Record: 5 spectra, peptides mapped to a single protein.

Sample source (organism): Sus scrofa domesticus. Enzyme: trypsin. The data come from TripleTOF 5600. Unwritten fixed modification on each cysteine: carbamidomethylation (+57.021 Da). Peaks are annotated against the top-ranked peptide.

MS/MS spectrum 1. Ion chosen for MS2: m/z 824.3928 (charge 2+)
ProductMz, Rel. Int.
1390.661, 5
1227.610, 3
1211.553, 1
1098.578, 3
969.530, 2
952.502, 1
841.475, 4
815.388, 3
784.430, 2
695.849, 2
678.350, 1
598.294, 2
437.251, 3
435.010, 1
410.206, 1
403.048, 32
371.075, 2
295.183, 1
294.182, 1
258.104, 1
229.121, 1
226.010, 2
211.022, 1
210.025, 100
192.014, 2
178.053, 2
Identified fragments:
258.104 b2
437.251 y3
695.849 y11^2
815.388 p-H2O^2
841.475 y7
952.502 y8-NH3
969.530 y8
1098.578 y9
1211.553 b10
1227.610 y10
1390.661 y11
Suggested sequence: EQYEEQGPHIVYR - 99%

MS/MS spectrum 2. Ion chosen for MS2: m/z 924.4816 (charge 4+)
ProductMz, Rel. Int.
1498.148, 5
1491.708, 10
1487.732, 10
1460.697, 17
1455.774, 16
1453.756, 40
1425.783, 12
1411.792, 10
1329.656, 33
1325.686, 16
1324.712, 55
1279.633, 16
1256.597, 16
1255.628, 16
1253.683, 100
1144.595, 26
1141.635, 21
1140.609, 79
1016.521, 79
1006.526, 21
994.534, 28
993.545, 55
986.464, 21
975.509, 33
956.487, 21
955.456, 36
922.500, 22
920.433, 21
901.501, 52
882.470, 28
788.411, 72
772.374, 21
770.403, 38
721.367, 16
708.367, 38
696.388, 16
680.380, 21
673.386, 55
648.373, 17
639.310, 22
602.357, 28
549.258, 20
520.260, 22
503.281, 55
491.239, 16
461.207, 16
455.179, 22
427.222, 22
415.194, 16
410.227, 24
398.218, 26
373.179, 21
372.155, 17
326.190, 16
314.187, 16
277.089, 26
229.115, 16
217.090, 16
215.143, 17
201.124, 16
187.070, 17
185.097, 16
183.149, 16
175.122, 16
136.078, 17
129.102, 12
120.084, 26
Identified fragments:
120.084 imm F
129.102 y1-H2O
187.070 internal-DA
201.124 a2
229.115 b2
461.207 internal-LAEM[Oxidation]
503.281 y4
602.357 y5
639.310 internal-PLGQQD
673.386 y6
708.367 b7
770.403 y14^2
788.411 y7
901.501 y8
922.500 b9
975.509 b10-H2O
993.545 b10
1016.521 y9
1140.609 b11
1144.595 y10
1253.683 b12
1255.628 y11-NH3
1324.712 b13
1329.656 y12
1453.756 b14
Suggested sequence: LDLAGTHLTAFLAEM[Oxidation]LQGSGLPLGQQDLDAVENIK - 99%

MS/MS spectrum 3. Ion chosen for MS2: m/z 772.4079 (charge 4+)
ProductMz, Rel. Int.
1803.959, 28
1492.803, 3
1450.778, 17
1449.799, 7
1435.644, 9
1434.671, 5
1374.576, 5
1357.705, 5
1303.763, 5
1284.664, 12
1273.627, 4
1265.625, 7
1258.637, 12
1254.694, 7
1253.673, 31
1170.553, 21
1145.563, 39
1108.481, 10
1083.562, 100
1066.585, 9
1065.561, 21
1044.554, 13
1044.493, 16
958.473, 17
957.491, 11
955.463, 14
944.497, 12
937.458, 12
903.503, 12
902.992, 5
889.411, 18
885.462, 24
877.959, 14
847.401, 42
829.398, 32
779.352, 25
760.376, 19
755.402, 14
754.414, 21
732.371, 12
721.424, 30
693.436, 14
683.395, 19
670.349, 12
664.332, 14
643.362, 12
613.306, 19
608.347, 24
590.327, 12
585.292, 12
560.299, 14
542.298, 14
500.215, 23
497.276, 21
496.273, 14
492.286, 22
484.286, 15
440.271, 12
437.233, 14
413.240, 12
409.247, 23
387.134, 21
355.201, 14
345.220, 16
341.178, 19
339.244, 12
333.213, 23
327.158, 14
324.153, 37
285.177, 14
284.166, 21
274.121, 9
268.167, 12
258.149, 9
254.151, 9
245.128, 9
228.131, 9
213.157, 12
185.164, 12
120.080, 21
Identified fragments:
120.080 imm F
254.151 internal-PVG
268.167 internal-IPG
274.121 internal-MAA
387.134 b3
484.286 y4
500.215 b4
613.306 b5
683.395 y6
732.371 a6
754.414 y7
760.376 b6
829.398 b7-H2O
847.401 b7
885.462 y8
1065.561 y10-H2O
1083.562 y10
1170.553 b10
1253.673 y12
1265.625 b11-H2O
1449.799 y14
1803.959 y18
Suggested sequence: CPELLFSPPEIPGLSPVGIPTMAAQSLHK - 99%

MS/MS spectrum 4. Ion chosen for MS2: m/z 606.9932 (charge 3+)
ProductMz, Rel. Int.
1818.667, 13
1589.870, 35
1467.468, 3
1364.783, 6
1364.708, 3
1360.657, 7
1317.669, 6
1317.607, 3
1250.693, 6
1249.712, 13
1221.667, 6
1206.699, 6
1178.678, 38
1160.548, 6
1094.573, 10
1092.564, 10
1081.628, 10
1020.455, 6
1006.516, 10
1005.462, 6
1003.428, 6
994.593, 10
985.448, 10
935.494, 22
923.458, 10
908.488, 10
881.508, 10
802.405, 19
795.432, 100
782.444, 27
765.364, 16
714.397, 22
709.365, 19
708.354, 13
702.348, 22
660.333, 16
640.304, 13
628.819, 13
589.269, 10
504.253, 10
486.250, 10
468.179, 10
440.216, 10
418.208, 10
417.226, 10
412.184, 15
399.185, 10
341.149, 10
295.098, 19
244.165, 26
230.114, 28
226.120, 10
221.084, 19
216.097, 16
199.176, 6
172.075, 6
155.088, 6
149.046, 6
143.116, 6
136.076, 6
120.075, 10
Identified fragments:
230.114 b2
244.165 y2
782.444 y7
795.432 y15^2
881.508 y8
994.593 y9
1081.628 y10
1178.678 y11
1249.712 y12
1589.870 y15
Suggested sequence: TQPQDAPSLVGDRLPPK - 99%

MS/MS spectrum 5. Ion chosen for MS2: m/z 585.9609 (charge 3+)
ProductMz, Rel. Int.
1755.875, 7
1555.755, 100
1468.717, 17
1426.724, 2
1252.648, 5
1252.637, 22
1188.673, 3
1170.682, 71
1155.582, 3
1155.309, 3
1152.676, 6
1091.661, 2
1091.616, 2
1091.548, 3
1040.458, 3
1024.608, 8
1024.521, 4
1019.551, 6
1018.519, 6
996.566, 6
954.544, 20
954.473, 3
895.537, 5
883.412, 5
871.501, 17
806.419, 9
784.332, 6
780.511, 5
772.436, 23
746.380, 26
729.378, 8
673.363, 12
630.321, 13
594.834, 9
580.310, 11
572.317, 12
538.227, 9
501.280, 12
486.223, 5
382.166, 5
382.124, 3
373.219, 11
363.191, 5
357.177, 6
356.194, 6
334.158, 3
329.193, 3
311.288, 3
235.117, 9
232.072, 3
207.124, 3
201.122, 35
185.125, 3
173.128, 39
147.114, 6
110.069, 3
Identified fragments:
110.069 imm H
173.128 a2
201.122 b2
207.124 internal-PH-CO
235.117 internal-PH
356.194 y3-NH3
357.177 b4-H2O
373.219 y3
486.223 b5-H2O
501.280 y4
572.317 y5
673.363 y6
772.436 y7
871.501 y8
954.544 y9-CH4SO
1018.519 y9
1155.582 y10
1252.648 y11
1468.717 y13
1555.755 y14
1755.875 p
Suggested sequence: SLSSEPHM[Oxidation]VVTAQPTR - 99%

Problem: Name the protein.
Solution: Actin like 9 (ACTL9, A0A4X1VLN3).

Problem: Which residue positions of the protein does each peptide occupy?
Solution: TQPQDAPSLVGDRLPPK (32-48), LDLAGTHLTAFLAEMLQGSGLPLGQQDLDAVENIK (221-255), CPELLFSPPEIPGLSPVGIPTMAAQSLHK (297-325), SLSSEPHMVVTAQPTR (361-376), EQYEEQGPHIVYR (401-413).

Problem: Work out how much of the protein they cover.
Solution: 110 of the 416 residues, or 26%.